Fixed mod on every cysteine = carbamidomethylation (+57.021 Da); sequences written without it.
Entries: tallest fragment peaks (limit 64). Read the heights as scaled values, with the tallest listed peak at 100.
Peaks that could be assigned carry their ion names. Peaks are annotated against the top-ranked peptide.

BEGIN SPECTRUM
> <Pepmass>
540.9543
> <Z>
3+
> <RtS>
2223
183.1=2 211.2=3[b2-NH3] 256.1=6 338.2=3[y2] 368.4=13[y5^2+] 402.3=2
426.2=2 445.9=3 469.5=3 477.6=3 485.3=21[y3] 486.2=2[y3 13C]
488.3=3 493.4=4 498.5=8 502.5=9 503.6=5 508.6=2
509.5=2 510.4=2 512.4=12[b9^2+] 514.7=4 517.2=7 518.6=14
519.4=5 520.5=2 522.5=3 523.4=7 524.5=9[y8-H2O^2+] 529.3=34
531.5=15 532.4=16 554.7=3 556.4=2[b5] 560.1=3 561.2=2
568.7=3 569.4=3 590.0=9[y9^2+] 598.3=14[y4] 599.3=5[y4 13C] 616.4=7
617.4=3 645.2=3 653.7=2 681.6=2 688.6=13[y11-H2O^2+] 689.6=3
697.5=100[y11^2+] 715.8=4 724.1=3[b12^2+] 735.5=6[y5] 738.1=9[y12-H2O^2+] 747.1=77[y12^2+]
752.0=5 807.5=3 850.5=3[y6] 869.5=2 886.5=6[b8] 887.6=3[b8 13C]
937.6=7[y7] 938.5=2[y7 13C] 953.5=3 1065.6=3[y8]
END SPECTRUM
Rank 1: KVSQIQSDHLFYR
Match confidence: firm, 99%
Mods: none
Elemental formula: C73H113N21O21
Precursor error: -0.6 ppm
Intensity explained: 60%
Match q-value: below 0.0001
Source protein: Phosphoribosylamine--glycine ligase (purD, P65895)
Location: 392-404
Order taken from the database: S3-Q4

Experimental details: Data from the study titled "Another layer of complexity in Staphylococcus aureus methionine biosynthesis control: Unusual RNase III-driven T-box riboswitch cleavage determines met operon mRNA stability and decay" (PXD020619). Derived from Staphylococcus aureus subsp. aureus str. Newman. Recorded for this sample: strain: Newman; material: cells; medium: chemically defined medium without methionine; treatment: methionine addition after methionine deprivation; dose: 10 mM methionine; time: 60 min after methionine addition; method: Orbitrap Elite, label-free. Protease for the digest: trypsin. Fragmented by CID. The fragment scans are low resolution (about ±0.5 m/z).